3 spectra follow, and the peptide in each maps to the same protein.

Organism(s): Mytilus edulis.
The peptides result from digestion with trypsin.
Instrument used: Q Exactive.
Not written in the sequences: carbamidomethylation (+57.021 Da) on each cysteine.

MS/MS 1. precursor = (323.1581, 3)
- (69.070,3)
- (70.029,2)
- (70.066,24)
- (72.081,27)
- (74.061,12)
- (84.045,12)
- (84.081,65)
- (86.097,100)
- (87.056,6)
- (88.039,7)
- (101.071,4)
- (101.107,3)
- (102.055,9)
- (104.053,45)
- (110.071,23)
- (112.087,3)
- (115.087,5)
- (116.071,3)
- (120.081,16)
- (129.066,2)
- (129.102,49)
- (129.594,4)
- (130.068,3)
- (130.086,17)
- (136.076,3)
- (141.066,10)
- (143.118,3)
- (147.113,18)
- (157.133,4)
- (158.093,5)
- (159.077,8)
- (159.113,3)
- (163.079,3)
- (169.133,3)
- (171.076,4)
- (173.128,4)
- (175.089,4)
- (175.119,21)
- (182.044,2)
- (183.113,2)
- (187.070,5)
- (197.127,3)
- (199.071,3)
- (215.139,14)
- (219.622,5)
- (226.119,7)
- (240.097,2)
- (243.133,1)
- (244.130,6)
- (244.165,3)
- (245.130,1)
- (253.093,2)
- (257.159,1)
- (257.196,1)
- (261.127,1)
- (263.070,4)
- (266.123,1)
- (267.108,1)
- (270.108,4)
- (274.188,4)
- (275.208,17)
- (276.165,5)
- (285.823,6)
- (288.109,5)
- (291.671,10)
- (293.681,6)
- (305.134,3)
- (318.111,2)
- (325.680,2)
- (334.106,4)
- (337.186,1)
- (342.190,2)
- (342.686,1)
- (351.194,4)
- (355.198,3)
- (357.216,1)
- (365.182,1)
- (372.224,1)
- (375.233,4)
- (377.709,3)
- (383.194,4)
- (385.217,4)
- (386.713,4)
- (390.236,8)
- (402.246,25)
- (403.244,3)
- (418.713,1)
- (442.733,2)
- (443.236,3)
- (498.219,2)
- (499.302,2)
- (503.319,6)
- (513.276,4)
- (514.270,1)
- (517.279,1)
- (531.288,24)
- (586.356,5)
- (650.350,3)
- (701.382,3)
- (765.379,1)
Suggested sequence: MADM[Oxidation]IDKK [99%]
Assignments: 147.11 -> y1, 74.06 -> y1^2+, 275.21 -> y2, 390.24 -> y3, 503.32 -> y4, 650.35 -> y5, 325.68 -> y5^2+, 765.38 -> y6, 383.19 -> y6^2+, 418.71 -> y7^2+, 318.11 -> b3, 129.10 -> y1-18, 130.09 -> y1-17, 257.20 -> y2-18, 129.59 -> y2-17^2+, 372.22 -> y3-18, 586.36 -> y5-64, 293.68 -> y5-64^2+, 701.38 -> y6-64, 351.19 -> y6-64^2+, 386.71 -> y7-64^2+, 175.09 -> a2, 334.11 -> int ADM[Oxidation], 357.22 -> int IDK, 84.08 -> immonium K-17, 86.10 -> immonium L/I, 88.04 -> immonium D, 101.11 -> immonium K, 104.05 -> immonium M

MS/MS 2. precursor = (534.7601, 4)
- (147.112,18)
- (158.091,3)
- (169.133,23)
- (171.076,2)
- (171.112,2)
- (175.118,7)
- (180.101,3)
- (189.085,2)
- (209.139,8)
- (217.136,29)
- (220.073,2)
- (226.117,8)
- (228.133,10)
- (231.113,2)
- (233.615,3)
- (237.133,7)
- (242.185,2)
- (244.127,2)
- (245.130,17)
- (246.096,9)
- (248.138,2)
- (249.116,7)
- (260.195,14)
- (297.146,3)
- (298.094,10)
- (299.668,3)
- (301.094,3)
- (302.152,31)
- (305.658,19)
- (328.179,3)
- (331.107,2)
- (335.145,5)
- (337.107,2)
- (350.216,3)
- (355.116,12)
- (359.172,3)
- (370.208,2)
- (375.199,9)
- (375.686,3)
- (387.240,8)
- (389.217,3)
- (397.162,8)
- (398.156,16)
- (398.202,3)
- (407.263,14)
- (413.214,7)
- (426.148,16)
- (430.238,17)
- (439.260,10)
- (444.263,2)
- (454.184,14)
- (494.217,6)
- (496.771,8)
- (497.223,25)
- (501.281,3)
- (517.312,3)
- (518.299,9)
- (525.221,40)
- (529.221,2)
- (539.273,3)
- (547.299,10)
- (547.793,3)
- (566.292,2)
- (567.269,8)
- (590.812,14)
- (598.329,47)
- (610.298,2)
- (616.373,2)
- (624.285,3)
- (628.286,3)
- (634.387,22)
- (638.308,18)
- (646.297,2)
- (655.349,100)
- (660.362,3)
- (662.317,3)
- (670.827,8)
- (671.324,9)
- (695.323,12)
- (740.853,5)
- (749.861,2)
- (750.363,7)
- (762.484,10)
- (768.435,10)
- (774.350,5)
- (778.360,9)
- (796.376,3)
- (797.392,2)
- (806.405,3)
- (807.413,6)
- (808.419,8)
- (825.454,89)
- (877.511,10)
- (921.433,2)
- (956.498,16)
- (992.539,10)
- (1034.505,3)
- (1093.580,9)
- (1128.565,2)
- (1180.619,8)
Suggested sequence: AGCHVIGTCSTDDKVQFLK [99%]
Assignments: 147.11 -> y1, 260.20 -> y2, 407.26 -> y3, 634.39 -> y5, 762.48 -> y6, 877.51 -> y7, 439.26 -> y7^2+, 992.54 -> y8, 496.77 -> y8^2+, 1093.58 -> y9, 547.30 -> y9^2+, 1180.62 -> y10, 590.81 -> y10^2+, 670.83 -> y11^2+, 749.86 -> y13^2+, 806.41 -> y14^2+, 426.15 -> b4, 525.22 -> b5, 638.31 -> b6, 695.32 -> b7, 796.38 -> b8, 242.19 -> y2-18, 517.31 -> y4-18, 518.30 -> y4-17, 662.32 -> y11-17^2+, 740.85 -> y13-18^2+, 797.39 -> y14-18^2+, 778.36 -> b8-18, 398.16 -> a4, 350.22 -> int HVI, 355.12 -> int GCH, 375.20 -> int VQF, 389.22 -> int QFL, 397.16 -> int CHV, 454.18 -> int GCHV, 671.32 -> y11^2+ iso1
Further peaks fit a co-eluting peptide: IMGIGPAPASR [z=2] - 175.12 -> y1, 245.13 -> b2, 302.15 -> b3, 430.24 -> y4, 598.33 -> y6, 655.35 -> y7, 768.44 -> y8, 825.45 -> y9, 956.50 -> y10

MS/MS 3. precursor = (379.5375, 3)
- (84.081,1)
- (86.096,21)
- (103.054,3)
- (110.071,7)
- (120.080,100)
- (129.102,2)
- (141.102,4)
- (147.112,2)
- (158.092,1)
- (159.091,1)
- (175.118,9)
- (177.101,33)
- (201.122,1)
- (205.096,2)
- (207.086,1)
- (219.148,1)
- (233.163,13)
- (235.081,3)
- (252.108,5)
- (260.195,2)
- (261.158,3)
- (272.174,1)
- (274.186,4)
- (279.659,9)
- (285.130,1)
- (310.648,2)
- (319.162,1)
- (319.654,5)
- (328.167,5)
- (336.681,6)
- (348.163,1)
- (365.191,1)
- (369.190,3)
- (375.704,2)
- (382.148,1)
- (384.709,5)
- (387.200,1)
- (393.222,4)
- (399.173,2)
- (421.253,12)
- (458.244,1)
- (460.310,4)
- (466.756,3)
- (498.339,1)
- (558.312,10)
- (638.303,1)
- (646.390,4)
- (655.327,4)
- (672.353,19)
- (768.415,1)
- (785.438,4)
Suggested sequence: GFFLNHFVR [99%]
Assignments: 175.12 -> y1, 274.19 -> y2, 421.25 -> y3, 558.31 -> y4, 279.66 -> y4^2+, 672.35 -> y5, 336.68 -> y5^2+, 785.44 -> y6, 393.22 -> y6^2+, 466.76 -> y7^2+, 205.10 -> b2, 158.09 -> y1-17, 655.33 -> y5-17, 328.17 -> y5-17^2+, 768.42 -> y6-17, 384.71 -> y6-17^2+, 458.24 -> y7-17^2+, 177.10 -> a2, 233.16 -> int FL-28, 252.11 -> int NH, 261.16 -> int FL, 285.13 -> int HF, 365.19 -> int LNH, 399.17 -> int NHF, 86.10 -> immonium L/I, 110.07 -> immonium H, 120.08 -> immonium F

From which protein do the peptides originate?
PTGR3 (MEDL_757, A0A8S3PQQ4).

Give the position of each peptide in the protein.
AGCHVIGTCSTDDKVQFLK (170-188), GFFLNHFVR (576-584), MADMIDKK (593-600).

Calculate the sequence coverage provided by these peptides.
36 of 651 residues (6%).